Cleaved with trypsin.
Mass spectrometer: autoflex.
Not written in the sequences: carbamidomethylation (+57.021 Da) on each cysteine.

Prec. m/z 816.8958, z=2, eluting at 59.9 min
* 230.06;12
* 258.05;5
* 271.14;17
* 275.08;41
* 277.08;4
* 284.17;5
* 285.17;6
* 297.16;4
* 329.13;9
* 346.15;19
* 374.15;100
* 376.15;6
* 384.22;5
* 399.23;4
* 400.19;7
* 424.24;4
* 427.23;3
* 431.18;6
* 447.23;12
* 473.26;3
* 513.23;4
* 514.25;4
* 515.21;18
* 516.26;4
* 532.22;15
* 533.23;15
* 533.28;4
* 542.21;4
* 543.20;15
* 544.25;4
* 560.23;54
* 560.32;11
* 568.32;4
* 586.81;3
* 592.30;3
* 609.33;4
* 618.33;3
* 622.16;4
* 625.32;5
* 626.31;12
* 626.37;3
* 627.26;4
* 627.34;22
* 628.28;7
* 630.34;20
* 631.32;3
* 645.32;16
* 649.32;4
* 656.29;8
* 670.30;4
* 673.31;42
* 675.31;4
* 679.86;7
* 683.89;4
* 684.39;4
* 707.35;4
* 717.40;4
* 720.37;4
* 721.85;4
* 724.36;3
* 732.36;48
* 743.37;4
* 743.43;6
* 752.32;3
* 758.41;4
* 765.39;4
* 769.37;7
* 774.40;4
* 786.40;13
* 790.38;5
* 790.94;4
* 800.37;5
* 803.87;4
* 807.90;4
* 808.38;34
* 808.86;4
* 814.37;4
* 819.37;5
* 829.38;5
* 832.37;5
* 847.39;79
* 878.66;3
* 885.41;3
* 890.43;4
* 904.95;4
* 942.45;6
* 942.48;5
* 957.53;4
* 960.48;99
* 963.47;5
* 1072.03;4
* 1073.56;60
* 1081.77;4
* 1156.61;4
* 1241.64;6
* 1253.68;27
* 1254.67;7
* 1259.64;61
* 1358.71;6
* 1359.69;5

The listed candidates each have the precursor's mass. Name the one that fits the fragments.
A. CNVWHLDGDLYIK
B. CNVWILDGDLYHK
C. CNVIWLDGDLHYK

Choice B (CNVWILDGDLYHK).

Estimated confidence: near certain
Annotation: 258.05 (b2-NH3), 275.08 (b2), 284.17 (y2), 374.15 (b3), 447.23 (y3), 542.21 (b4-H2O), 543.20 (b4-NH3), 560.23 (b4), 560.32 (y4), 645.32 (a5), 656.29 (b5-NH3), 673.31 (b5), 679.86 (y11^2+), 732.36 (y6), 769.37 (b6-NH3), 786.40 (b6), 808.38 (prec-NH3^2+), 829.38 (y7-H2O), 847.39 (y7), 960.48 (y8), 1073.56 (y9), 1241.64 (y10-H2O), 1259.64 (y10), 1358.71 (y11)